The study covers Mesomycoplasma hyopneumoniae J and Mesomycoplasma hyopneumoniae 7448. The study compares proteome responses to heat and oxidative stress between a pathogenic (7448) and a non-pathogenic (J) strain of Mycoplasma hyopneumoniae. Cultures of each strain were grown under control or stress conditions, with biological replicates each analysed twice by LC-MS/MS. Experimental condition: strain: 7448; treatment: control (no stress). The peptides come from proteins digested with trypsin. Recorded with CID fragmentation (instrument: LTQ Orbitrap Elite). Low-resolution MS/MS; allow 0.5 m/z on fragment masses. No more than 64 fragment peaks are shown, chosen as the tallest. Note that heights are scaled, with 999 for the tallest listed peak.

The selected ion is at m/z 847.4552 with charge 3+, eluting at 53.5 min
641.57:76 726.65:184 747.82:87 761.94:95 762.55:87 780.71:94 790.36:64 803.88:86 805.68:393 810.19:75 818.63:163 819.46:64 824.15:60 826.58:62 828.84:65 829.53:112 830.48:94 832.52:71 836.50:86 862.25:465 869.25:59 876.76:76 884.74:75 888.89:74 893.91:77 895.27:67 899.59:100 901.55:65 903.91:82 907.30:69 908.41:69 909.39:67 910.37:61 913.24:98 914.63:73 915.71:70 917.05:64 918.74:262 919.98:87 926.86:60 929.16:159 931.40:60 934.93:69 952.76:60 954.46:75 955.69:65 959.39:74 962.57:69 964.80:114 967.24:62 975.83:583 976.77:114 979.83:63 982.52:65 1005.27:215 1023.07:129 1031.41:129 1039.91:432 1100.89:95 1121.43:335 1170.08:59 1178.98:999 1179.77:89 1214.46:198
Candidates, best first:
1) LADYQNLLSAGISDTKIFSELNK [confident]
Modified residues: none
Precursor mass error: +10.5 ppm
Explained intensity: 48%
Species: Mesomycoplasma hyopneumoniae
Neutral mass: 2539.344 Da
Residues the ladder does not order: G11-I12, S13-K23
Peak labels: 641.57 [y11^2], 726.65 [y13^2 +GI], 761.94 [y14^2 +A], 805.68 [y15^2 +S], 862.25 [y16^2 +L], 918.74 [y17^2 +L], 975.83 [y18^2 +N], 1039.91 [y19^2 +Q], 1121.43 [y20^2 +Y], 1178.98 [y21^2 +D], 1214.46 [y22^2 +A], 931.40 [b8]